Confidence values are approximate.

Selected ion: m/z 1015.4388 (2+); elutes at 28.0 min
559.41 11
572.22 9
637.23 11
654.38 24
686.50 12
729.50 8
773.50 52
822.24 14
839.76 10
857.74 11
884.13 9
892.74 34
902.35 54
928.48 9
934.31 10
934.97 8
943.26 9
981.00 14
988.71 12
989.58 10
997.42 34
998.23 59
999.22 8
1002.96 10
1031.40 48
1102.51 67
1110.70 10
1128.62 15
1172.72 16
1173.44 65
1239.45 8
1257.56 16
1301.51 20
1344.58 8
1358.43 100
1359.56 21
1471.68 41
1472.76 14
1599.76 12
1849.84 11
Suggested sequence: SGTGQQLGQAAEESNC(+57.02)C(+57.02)AR(+6.02) (secure, 99%)
Monoisotopic mass: 2028.8685 Da
Precursor mass error: -2.7 ppm
Explained intensity: 74%
Precursor neutral mass: 2028.863 Da
Residues the ladder does not order: S1-T3, G4-Q5, C16-A18
Identified fragments:
- b6, 559.41
- y4, 572.22
- b7-H2O, 654.38
- y5, 686.50
- b8, 729.50
- y6, 773.50
- y16-H2O²⁺, 884.13
- y16²⁺, 892.74
- y7, 902.35
- b10, 928.48
- y8, 1031.40
- y9, 1102.51
- b12-H2O, 1110.70
- b12, 1128.62
- y10, 1173.44
- b13-H2O, 1239.45
- b13, 1257.56
- y11, 1301.51
- b14, 1344.58
- y12, 1358.43
- y12 13C, 1359.56
- y13, 1471.68
- y13 13C, 1472.76
- y14, 1599.76
- b18, 1849.84

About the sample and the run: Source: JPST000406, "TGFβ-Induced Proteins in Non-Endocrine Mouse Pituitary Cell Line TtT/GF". The sample originates from Mus musculus. Recorded for this sample: strain: TtT/GF; material: cultured cells; silac mix: vehicle (light) and SB431542 TGFβ receptor I inhibitor (heavy); fraction: fraction 4. For digestion, trypsin was used. The instrument used was LTQ Orbitrap. The fragment scans are low resolution (about ±0.5 m/z).